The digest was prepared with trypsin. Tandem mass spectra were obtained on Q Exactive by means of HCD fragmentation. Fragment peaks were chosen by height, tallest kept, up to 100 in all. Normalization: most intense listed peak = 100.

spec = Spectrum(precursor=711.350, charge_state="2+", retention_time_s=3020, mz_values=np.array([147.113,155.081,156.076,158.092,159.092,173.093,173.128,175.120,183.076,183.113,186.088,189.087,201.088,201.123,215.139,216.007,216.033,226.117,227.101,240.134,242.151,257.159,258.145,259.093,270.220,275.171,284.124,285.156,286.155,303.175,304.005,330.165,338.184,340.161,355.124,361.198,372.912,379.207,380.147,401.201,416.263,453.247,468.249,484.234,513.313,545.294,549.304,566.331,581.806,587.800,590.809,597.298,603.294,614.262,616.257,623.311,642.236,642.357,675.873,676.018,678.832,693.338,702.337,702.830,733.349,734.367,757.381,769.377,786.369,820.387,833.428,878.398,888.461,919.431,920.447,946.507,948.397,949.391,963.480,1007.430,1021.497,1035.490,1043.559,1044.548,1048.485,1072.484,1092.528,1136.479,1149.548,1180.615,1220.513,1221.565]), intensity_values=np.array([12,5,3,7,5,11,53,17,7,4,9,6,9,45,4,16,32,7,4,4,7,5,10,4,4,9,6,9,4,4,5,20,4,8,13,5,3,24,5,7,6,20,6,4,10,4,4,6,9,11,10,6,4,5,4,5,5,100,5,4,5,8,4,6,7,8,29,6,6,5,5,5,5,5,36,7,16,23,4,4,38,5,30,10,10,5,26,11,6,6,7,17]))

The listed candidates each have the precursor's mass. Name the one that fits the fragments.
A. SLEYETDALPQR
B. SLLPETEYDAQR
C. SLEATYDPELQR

Which one? C, SLEATYDPELQR.

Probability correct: 0.99
Fragment annotation: 642.357: y5 | 173.128: a2 | 201.123: b2 | 1021.497: y8 | 920.447: y7 | 757.381: y6 | 1092.528: y9 | 330.165: b3 | 1221.565: y10 | 175.120: y1 | 173.093: int AT | 201.088: int EA | 158.092: y1-NH3 | 183.076: int EA-H2O | 401.201: b4 | 242.151: int LQ | 702.830: prec-NH3++ | 416.263: y3 | 155.081: int AT-H2O | 380.147: int TYD | 303.175: y2 | 484.234: b5-H2O | 227.101: int PE | 545.294: y4 | 702.337: prec-H2O++ | 183.113: b2-H2O | 286.155: y2-NH3